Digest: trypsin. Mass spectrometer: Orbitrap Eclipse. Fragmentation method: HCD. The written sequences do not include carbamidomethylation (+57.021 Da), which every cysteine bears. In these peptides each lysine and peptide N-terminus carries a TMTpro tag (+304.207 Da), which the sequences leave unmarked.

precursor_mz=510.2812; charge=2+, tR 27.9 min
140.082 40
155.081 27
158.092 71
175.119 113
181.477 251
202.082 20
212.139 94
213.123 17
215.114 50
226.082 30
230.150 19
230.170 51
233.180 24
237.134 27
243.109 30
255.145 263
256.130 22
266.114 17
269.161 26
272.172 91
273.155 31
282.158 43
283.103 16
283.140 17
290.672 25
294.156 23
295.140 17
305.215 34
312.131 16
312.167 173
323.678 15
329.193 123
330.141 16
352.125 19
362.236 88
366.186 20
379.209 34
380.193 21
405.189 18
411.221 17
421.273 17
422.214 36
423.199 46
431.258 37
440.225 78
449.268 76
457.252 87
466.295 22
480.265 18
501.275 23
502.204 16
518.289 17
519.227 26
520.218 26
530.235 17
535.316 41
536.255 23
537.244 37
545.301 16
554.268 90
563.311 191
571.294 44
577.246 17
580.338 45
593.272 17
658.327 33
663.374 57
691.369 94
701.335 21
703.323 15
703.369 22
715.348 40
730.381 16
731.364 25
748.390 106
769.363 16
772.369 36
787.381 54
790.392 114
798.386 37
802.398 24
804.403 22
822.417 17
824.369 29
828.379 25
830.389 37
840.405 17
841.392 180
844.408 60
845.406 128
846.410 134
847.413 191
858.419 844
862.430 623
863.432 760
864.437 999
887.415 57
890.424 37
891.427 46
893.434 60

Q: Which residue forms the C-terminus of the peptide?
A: It is arginine (R).

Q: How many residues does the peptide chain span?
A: The peptide has 7 residues.

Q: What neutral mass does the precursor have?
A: Using (m/z − 1.00728) × 2, the mass is 1018.548 Da.

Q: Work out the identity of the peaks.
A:
  175.119 y1 +R
  272.172 y2 +P
  329.193 y3 +G
  457.252 y4 +Q
  571.294 y5 +N
  658.327 y6 +S
  362.236 b1 +G
  449.268 b2 +S
  563.311 b3 +N
  691.369 b4 +Q
  748.390 b5 +G
  158.092 y1-NH3
  255.145 y2-NH3
  312.167 y3-NH3
  440.225 y4-NH3
  554.268 y5-NH3
  431.258 b2-H2O
  545.301 b3-H2O
  730.381 b5-H2O
  731.364 b5-NH3
  421.273 a2
  535.316 a3
  663.374 a4
  501.275 parent-H2O++
  283.140 int. QGP
  312.131 int. SNQ-H2O
  330.141 int. SNQ
  305.215 tag ion

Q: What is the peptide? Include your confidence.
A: GSNQGPR (confidence 99%)

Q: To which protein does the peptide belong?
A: Metabotropic glycine receptor (Gpr158, Q8C419, Mus musculus), residues 238 to 244.